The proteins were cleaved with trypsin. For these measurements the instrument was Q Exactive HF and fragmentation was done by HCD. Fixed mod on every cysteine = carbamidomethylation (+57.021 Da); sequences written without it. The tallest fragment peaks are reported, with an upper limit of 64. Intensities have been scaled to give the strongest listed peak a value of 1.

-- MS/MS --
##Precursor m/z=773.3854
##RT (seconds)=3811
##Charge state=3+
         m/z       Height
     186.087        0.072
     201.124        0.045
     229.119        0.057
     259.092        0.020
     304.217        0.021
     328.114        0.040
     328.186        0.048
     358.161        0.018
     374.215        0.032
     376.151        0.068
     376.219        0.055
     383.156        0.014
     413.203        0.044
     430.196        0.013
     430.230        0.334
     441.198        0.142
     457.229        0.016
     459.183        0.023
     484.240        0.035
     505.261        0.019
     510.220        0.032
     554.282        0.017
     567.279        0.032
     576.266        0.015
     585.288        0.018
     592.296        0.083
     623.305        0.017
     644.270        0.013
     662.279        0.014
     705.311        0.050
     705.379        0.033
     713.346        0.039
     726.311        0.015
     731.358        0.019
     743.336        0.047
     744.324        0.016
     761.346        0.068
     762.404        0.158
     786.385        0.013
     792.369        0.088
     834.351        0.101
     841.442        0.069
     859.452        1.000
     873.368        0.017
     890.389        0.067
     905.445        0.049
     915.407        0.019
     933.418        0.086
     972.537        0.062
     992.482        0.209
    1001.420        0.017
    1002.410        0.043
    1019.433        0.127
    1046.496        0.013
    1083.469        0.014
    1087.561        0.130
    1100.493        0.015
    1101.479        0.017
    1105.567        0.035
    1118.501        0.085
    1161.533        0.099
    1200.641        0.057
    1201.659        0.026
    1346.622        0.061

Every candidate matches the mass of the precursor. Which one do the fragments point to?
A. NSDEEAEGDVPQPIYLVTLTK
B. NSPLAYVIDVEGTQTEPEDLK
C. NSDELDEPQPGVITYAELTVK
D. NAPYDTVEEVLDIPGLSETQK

NAPYDTVEEVLDIPGLSETQK, option D. Looking at matched b and y ions, we get 0 for A, 0 for B, 0 for C and 17 for D.

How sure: firm
Peak assignments: 376.219 = y3, 505.261 = y4, 592.296 = y5, 705.379 = y6, 762.404 = y7, 859.452 = y8, 430.230 = y8(2+), 972.537 = y9, 1087.561 = y10, 1200.641 = y11, 186.087 = b2, 662.279 = b6, 761.346 = b7, 890.389 = b8, 1019.433 = b9, 1118.501 = b10, 1346.622 = b12, 841.442 = y8-18, 644.270 = b6-18, 743.336 = b7-18, 744.324 = b7-17, 873.368 = b8-17, 1001.420 = b9-18, 1002.410 = b9-17, 1100.493 = b10-18, 1101.479 = b10-17, 201.124 = internal TV, 229.119 = internal VE, 259.092 = internal EE, 328.186 = internal VLD, 358.161 = internal VEE, 376.151 = internal PYD, 457.229 = internal VEEV, 484.240 = internal PGLSE, 576.266 = internal PYDTV, 585.288 = internal PGLSET, 705.311 = internal PYDTVE